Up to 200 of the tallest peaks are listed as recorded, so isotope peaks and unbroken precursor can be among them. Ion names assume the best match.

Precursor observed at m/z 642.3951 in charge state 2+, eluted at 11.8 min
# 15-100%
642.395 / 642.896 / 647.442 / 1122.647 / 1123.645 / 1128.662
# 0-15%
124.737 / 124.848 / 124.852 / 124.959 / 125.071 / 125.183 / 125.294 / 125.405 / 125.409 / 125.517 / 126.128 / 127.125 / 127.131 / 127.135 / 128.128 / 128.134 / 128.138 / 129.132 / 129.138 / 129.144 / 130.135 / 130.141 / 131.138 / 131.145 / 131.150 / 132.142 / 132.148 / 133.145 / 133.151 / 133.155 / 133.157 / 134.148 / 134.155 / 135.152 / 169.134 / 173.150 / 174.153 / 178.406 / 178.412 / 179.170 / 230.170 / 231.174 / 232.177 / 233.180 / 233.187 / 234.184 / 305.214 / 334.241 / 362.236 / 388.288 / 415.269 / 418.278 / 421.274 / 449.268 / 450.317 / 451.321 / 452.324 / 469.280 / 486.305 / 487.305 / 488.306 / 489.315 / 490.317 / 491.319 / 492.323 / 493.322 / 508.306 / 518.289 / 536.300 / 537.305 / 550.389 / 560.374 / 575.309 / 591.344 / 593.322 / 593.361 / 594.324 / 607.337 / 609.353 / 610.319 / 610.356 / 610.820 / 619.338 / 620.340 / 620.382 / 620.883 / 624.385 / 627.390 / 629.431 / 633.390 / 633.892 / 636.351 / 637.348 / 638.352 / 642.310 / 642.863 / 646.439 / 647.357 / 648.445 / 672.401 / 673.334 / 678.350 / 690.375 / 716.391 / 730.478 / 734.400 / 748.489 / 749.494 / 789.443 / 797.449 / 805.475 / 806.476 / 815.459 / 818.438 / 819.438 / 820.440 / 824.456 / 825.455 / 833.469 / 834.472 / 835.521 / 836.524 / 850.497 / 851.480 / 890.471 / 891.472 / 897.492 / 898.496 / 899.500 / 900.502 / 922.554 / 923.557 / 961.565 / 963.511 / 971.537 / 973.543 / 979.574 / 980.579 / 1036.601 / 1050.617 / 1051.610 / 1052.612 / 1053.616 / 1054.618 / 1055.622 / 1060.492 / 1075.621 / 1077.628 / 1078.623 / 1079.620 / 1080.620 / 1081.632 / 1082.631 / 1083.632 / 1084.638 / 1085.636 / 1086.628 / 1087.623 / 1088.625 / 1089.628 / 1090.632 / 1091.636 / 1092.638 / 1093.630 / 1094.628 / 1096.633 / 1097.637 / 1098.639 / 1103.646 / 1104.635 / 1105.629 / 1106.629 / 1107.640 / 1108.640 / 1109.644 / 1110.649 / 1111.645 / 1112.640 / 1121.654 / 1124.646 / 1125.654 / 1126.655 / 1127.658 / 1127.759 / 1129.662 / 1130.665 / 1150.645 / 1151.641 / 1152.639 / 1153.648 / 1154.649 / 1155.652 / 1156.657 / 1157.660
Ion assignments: 451.32 -> y1 +K[TMTpro], 550.39 -> y2 +V, 647.44 -> y3 +P, 748.49 -> y4 +T, 835.52 -> y5 +S, 922.55 -> y6 +S, 362.24 -> b1 +[TMTpro]-G, 449.27 -> b2 +S, 536.30 -> b3 +S, 637.35 -> b4 +T, 734.40 -> b5 +P, 833.47 -> b6 +V, 629.43 -> y3-H2O, 730.48 -> y4-H2O, 518.29 -> b3-H2O, 619.34 -> b4-H2O, 716.39 -> b5-H2O, 815.46 -> b6-H2O, 334.24 -> a1, 421.27 -> a2, 508.31 -> a3, 609.35 -> a4, 805.48 -> a6, 633.39 -> precursor-H2O++, 642.40 -> precursor++, 305.21 -> intact tag, 126.13 -> tag reporter, 127.13 -> tag reporter, 127.13 -> tag reporter, 127.14 -> tag reporter, 128.13 -> tag reporter, 128.13 -> tag reporter, 128.14 -> tag reporter, 129.13 -> tag reporter, 129.14 -> tag reporter, 129.14 -> tag reporter, 130.14 -> tag reporter, 130.14 -> tag reporter, 131.14 -> tag reporter, 131.15 -> tag reporter, 131.15 -> tag reporter, 132.14 -> tag reporter, 132.15 -> tag reporter, 133.15 -> tag reporter, 133.15 -> tag reporter, 133.16 -> tag reporter, 133.16 -> tag reporter, 134.15 -> tag reporter, 134.16 -> tag reporter, 135.15 -> tag reporter, 452.32 -> y1 iso1, 537.31 -> b3 iso1, 610.36 -> a4 iso1, 620.34 -> b4-H2O iso1, 633.89 -> precursor-H2O++ iso1, 638.35 -> b4 iso1, 642.90 -> precursor++ iso1, 648.45 -> y3 iso1, 749.49 -> y4 iso1, 806.48 -> a6 iso1, 834.47 -> b6 iso1, 836.52 -> y5 iso1, 923.56 -> y6 iso1
Candidates, best first:
1) [TMTpro]-GSSTPVK[TMTpro] | 99%
Modifications: a TMTpro tag on the N-terminus and a TMTpro tag on K7
Theoretical neutral mass: 1282.7742 Da
Precursor error: +1.1 ppm
Cleavages seen: 6 of 6
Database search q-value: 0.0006
Taxon: Homo sapiens

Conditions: The sample was taken from Homo sapiens. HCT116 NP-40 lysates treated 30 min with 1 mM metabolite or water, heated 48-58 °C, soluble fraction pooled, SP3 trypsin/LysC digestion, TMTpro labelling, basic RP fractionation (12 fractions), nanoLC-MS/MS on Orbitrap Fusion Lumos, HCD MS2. The sample: strain: HCT116; material: cell lysate; extract: soluble fraction after 48-58 °C heat gradient; multiplexed treatments: water control, O-acetyl-ADP-ribose, ADP-ribose, nicotinamide, NAD, AMP (1 mM each). Peptides were generated by digestion with trypsin. Spectra were acquired by HCD fragmentation; the instrument was Orbitrap Fusion Lumos.